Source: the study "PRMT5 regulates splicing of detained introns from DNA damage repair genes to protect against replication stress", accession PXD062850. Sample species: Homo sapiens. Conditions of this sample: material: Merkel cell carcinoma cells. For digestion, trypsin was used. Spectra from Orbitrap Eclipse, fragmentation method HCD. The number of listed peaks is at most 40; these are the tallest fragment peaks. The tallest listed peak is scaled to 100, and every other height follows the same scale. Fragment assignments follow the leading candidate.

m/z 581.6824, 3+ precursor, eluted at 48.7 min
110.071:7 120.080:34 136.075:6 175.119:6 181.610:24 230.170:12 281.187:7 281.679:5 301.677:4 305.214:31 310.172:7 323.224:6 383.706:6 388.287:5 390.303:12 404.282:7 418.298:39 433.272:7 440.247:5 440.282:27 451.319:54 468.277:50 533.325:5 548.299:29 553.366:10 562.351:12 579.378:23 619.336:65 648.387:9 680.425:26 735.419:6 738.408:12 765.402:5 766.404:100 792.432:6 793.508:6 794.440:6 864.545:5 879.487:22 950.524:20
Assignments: 451.319 y1 +K[TMTpro], 579.378 y2 +Q, 680.425 y3 +T, 793.508 y4 +L, 864.545 y5 +A, 433.272 b1 +[TMTpro]-Q, 548.299 b2 +D, 619.336 b3 +A, 766.404 b4 +F, 879.487 b5 +L, 950.524 b6 +A, 562.351 y2-NH3, 281.679 y2-NH3^2, 738.408 a4, 120.080 Imm-F, 305.214 intact tag
Candidate: [TMTpro]-QDAFLALTQK[TMTpro]
Est. probability: 0.99
Other contenders: n/a
Modifications: a TMTpro tag on the N-terminus and a TMTpro tag on K10
Theoretical neutral mass: 1742.0224 Da
Explained intensity: 62%
Protein: Leucine--tRNA ligase, mitochondrial (LARS2, Q15031)
Location: 420-429
Organism: Homo sapiens
Observed mass: 1742.025 Da
Order not fixed by the main ion series: none